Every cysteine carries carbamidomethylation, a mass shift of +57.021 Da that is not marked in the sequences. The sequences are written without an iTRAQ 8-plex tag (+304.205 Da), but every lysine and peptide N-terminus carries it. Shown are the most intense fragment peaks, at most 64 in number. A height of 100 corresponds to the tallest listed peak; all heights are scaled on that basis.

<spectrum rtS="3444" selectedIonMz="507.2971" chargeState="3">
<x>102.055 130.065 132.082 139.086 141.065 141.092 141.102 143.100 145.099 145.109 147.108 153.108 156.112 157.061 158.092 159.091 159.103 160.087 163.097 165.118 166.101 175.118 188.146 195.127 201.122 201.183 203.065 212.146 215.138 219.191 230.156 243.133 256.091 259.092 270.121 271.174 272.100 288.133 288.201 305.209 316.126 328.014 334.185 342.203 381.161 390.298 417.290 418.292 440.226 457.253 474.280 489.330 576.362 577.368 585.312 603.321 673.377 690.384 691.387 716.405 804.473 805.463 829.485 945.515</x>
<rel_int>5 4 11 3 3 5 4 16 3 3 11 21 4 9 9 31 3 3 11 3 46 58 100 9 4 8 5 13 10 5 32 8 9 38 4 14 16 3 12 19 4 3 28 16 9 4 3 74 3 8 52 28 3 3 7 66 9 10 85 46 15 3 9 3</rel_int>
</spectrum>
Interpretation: LASDLLEWIR
Conf.: very strong, 99%
Mods: only the fixed ones; Calculated monoisotopic mass: 1518.8713 Da; Intensity explained: 56%; Cleavages seen: 9 of 9; Residues the ladder does not order: none
Interpreted peaks: 102.055 imm E, 158.092 y1-NH3, 159.091 imm W, 175.118 y1, 203.065 int. SD, 215.138 int. LE-CO, 243.133 int. LE, 271.174 y2-NH3, 288.133 int. EW-CO, 288.201 y2, 305.209 cleaved tag, 316.126 int. EW, 342.203 int. DLL, 390.298 a1, 418.292 b1, 457.253 y3-NH3, 474.280 y3, 489.330 b2, 576.362 b3, 585.312 y4-H2O, 603.321 y4, 673.377 b4-H2O, 691.387 b4, 716.405 y5, 804.473 b5, 829.485 y6

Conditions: The enzyme used for digestion was trypsin. Spectra were acquired on Q Exactive.